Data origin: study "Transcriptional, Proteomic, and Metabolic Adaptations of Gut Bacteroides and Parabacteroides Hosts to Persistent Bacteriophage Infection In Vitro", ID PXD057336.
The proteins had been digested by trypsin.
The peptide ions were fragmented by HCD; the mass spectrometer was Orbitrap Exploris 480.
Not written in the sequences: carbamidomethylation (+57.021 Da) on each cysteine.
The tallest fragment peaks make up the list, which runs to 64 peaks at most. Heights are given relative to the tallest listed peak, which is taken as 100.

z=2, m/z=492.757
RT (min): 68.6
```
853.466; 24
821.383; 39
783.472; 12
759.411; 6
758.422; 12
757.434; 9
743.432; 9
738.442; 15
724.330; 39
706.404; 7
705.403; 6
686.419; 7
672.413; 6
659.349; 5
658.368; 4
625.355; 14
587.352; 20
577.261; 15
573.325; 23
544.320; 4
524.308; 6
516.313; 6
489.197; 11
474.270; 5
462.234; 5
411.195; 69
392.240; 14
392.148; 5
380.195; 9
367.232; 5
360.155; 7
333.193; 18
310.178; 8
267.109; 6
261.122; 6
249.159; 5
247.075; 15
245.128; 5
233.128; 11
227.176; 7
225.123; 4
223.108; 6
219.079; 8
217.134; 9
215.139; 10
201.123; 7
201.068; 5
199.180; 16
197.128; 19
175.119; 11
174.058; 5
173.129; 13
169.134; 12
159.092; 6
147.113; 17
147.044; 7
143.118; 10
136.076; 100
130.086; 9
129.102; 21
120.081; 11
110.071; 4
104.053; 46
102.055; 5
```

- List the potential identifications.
  MDITTLYK
Certainty: 99%

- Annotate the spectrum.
  136.076  immonium Y
104.053  immonium M
853.466  y7+
129.102  y1-H2O+
147.113  y1+
738.442  y6+
247.075  b2+
625.355  y5+
130.086  y1-NH3+
219.079  a2+
310.178  y2+
360.155  b3+
524.308  y4+
Likely interfering peptide: SIPVILEGR, charge 2, m/z 492.30; its peaks: y1+ 175.119, b2+ 201.123, y4+ 474.270, y5+ 587.352, y6+ 686.419, y7+ 783.472